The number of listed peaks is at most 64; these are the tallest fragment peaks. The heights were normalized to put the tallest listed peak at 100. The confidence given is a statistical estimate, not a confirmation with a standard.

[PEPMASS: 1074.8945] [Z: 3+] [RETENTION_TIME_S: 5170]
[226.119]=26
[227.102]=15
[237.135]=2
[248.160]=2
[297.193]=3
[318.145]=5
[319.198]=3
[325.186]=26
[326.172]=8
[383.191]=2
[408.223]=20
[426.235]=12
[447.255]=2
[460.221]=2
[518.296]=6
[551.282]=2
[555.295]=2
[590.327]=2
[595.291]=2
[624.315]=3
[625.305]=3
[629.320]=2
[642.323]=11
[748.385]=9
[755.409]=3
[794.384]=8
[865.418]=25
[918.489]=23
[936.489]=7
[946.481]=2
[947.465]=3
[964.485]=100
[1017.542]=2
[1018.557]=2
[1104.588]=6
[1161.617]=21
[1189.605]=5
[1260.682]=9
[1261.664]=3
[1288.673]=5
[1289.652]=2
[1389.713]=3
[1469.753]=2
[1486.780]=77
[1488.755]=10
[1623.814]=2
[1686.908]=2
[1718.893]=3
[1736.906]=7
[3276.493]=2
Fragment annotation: [(248.160, "y2 +TK"), (319.198, "y3 +A"), (447.255, "y4 +Q"), (518.296, "y5 +A"), (748.385, "y7 +TE"), (918.489, "y9 +GL"), (1104.588, "y11 +SV"), (1161.617, "y12 +G"), (1260.682, "y13 +V"), (1486.780, "y15 +PE"), (1686.908, "y17 +SI"), (237.135, "b2 +HV"), (595.291, "b6"), (794.384, "b8 +QA"), (865.418, "b9 +A"), (964.485, "b10 +V"), (1189.605, "b12 +PQ"), (1288.673, "b13 +V"), (1389.713, "b14 +T"), (1623.814, "b16 +FS"), (1736.906, "b17 +I"), (629.320, "y6-H2O"), (1469.753, "y15-NH3"), (946.481, "b10-H2O"), (947.465, "b10-NH3"), (1718.893, "b17-H2O"), (936.489, "a10"), (226.119, "int. PQ"), (227.102, "int. PE"), (325.186, "int. VPQ"), (326.172, "int. PEV"), (383.191, "int. PEVG"), (426.235, "int. PQVT")]
Top hit: HVATADQAAVPQVTFSIPEVGSVGLTEAQATK
Match probability: 99%
Calculated monoisotopic mass: 3221.6568 Da
Share of listed intensity explained: 85%
Backbone bonds with an ion: 20 of 31
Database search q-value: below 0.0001

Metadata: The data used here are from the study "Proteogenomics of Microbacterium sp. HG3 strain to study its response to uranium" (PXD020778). The sample is from Microbacterium sp. Protein cleavage by trypsin. The spectra were recorded on Q Exactive HF.